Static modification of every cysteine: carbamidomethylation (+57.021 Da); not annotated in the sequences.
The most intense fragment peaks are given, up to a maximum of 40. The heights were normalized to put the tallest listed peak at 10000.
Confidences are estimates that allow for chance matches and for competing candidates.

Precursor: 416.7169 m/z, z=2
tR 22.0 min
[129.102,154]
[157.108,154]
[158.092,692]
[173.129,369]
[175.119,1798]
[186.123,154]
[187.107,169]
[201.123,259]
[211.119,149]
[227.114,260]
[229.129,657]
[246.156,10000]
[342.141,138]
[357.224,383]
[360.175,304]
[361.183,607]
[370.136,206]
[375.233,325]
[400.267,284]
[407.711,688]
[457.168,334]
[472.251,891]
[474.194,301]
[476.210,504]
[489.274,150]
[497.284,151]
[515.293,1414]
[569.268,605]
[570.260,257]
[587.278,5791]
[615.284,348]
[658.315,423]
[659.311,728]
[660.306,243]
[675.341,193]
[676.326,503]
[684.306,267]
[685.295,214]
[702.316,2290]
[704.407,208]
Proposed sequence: not identified

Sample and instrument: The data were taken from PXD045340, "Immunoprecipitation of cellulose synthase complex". Organism(s): Arabidopsis thaliana. Conditions of this sample: material: seedlings; genotype: expressing LTi6b-GFP; treatment: control bait LTi6b-GFP; time: 10 days old; extract: GFP-Trap immunoprecipitation, on-bead trypsin digest. The protein sample was treated with trypsin for digestion. Precursors were fragmented using HCD; instrument: Q Exactive.